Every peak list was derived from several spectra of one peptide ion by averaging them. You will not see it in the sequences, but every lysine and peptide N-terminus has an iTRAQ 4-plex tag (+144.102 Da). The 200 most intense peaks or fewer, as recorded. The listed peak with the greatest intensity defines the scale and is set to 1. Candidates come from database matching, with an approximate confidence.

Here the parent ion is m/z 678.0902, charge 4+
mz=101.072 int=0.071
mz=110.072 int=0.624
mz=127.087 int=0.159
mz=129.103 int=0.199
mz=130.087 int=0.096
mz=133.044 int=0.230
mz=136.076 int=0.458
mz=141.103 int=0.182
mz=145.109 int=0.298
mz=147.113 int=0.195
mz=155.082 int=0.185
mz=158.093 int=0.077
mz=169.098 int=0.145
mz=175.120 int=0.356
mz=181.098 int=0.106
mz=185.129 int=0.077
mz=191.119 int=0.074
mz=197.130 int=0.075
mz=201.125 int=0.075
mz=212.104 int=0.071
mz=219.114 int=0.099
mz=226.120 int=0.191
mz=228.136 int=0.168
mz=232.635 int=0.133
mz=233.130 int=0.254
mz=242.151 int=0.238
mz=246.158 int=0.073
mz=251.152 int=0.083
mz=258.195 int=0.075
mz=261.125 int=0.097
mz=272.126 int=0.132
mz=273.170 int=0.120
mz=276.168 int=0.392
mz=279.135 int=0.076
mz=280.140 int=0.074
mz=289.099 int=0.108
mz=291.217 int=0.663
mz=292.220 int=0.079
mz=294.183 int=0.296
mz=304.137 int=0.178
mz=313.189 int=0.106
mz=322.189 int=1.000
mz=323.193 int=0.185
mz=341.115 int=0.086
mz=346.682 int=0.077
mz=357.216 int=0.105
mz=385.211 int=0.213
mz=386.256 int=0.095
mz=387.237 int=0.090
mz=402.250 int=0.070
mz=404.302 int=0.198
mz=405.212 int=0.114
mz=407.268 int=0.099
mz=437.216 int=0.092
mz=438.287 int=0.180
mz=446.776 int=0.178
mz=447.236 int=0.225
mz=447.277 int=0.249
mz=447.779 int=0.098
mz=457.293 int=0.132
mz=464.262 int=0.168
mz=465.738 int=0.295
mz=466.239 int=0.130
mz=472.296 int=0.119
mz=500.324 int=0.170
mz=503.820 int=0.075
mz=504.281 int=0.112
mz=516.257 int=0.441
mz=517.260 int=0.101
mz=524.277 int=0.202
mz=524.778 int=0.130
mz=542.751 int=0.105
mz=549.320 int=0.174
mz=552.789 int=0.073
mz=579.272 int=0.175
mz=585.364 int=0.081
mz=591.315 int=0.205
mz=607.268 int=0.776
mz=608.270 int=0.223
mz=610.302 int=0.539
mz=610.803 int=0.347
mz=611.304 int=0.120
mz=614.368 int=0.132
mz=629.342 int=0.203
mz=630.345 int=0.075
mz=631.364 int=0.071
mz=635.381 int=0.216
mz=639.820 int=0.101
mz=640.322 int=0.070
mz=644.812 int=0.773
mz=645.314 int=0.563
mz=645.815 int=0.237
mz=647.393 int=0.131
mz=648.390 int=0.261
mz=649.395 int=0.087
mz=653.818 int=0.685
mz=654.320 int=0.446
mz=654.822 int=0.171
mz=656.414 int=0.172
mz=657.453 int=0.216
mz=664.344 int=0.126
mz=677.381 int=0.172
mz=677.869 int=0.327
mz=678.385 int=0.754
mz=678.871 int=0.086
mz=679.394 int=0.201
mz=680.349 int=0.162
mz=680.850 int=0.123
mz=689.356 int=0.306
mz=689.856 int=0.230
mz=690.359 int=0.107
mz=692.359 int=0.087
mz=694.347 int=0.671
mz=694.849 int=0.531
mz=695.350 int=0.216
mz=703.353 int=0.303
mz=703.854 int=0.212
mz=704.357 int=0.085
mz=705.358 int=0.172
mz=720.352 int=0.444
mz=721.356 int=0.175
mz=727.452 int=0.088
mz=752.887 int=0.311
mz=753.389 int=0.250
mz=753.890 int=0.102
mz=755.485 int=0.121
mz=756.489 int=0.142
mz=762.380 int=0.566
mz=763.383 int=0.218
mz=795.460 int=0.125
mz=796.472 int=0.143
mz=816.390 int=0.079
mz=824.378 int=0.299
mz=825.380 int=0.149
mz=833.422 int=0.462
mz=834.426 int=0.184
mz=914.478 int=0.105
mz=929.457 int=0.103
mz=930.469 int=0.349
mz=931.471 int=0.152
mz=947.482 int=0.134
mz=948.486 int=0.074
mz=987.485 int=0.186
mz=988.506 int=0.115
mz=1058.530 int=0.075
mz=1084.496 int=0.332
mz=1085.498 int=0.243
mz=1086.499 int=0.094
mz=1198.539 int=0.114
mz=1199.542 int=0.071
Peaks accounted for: y1 175.12 | y2 276.17 | y3 405.21 | y4 504.28 | y5 591.32 | y6 705.36 | y7 762.38 | y8 833.42 | y9 930.47 | y9(2+) 465.74 | y10 987.49 | y11 1058.53 | b1 273.17 | b3 549.32 | b4 648.39 | b5 795.46 | b7(2+) 524.28 | b8(2+) 552.79 | b9(2+) 610.30 | b10(2+) 653.82 | b11(2+) 703.35 | b12(2+) 752.89 | y1-17 158.09 | y8-17 816.39 | b4-17 631.36 | b10-18(2+) 644.81 | b11-18(2+) 694.35 | AGP internal 226.12 | imm. Q 101.07 | imm. H 110.07 | imm. Y 136.08 | intact tag 145.11 | y9(2+) iso1 466.24 | b7(2+) iso1 524.78 | b9(2+) iso1 610.80 | b9(2+) iso2 611.30 | b10-18(2+) iso1 645.31 | b10-18(2+) iso2 645.82 | b4 iso1 649.40 | b10(2+) iso1 654.32 | b10(2+) iso2 654.82 | b11-18(2+) iso1 694.85 | b11-18(2+) iso2 695.35 | b11(2+) iso1 703.85 | b11(2+) iso2 704.36 | b12(2+) iso1 753.39 | b12(2+) iso2 753.89 | y7 iso1 763.38 | y8 iso1 834.43 | y9 iso1 931.47
Suggested sequence: QYLVFHDGDSVVFAGPAGNSVETR
Posterior probability: 0.99
Modified residues: only the fixed ones
Formula: C118[13C]3H181N32[15N]O38
Share of listed intensity explained: 44%
Backbone bonds with an ion: 21 of 23
Order taken from the database: Y2-L3, H6-D7

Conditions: Sampled organism(s): Plasmodium falciparum. The fragmentation method was HCD.